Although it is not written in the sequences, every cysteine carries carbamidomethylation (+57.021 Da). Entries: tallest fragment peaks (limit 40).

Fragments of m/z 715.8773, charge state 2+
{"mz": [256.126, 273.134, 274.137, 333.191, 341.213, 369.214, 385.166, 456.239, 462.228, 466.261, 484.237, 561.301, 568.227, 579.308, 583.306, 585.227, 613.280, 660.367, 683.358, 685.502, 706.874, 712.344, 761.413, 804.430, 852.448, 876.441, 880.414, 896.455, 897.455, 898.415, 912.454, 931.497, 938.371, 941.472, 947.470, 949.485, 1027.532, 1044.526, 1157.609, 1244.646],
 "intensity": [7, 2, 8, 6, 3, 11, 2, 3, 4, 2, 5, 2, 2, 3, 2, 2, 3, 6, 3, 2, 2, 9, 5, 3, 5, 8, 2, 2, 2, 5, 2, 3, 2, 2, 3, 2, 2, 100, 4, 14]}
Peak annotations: 256.126 [b3-H2O+]; 274.137 [b3+]; 333.191 [y2+]; 369.214 [b4-H2O+]; 385.166 [int. PADT]; 462.228 [y3+]; 466.261 [b5-H2O+]; 484.237 [int. PADTV]; 561.301 [y4+]; 579.308 [y10++]; 583.306 [int. PADTVV]; 660.367 [y5+]; 706.874 [precursor-H2O++]; 761.413 [y6+]; 852.448 [b9-H2O+]; 876.441 [y7+]; 947.470 [y8+]; 1044.526 [y9+]; 1157.609 [y10+]; 1244.646 [y11+]
Peptide call: SVSLPADTVVEWK (confident, 99%)
Modified residues: none; Molecular formula: C65H103N15O21; Calculated mass: 1429.7453 Da; Intensity explained: 78%; Taxon: Bos taurus; Neutral mass: 1429.740 Da; Residues whose order the peaks leave open: S1-V2, W12-K13

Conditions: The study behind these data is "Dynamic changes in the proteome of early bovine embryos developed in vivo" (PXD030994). Sample from Bos taurus. Protease used: trypsin. The instrument in this experiment was timsTOF Pro.